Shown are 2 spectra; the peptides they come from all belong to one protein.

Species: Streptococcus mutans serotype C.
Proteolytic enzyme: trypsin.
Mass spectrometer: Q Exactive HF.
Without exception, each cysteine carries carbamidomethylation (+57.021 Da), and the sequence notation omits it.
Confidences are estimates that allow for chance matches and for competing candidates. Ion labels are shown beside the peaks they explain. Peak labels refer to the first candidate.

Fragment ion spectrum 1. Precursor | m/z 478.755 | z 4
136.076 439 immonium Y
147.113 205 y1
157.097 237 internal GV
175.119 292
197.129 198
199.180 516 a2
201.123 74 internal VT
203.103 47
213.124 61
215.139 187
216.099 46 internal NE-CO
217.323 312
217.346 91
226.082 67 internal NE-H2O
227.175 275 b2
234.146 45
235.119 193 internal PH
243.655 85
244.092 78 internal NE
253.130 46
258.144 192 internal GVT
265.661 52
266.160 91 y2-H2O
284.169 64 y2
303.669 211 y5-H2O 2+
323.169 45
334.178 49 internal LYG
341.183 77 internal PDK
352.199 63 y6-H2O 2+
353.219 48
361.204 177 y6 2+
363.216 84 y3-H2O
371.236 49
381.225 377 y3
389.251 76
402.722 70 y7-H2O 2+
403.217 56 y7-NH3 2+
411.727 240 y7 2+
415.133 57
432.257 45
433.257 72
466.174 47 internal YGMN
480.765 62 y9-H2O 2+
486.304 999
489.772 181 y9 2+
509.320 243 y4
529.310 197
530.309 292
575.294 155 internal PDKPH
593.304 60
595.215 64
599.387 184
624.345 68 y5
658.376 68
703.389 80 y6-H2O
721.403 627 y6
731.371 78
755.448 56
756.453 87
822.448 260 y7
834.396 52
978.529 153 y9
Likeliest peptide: ILYGMNELGVTPDKPHK
Certainty: secure, 99%

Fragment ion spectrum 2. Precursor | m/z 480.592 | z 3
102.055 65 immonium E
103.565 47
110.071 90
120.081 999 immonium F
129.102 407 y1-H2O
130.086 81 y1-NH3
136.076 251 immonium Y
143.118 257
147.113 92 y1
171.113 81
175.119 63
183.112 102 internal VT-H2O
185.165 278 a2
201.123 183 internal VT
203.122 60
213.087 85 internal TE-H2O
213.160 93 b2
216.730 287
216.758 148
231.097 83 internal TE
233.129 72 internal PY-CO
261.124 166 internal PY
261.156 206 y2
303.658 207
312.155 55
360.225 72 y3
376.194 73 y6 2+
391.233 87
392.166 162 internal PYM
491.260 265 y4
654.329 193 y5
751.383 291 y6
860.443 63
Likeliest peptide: IVVTEFPYMVNK
Certainty: secure, 99%

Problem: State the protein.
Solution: DNA gyrase subunit A (gyrA, A0A0D6A8N6).

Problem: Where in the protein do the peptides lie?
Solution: ILYGMNELGVTPDKPHK (51-67), IVVTEFPYMVNK (261-272).

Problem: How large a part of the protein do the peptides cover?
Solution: That is 29 of 825 residues, so 4%.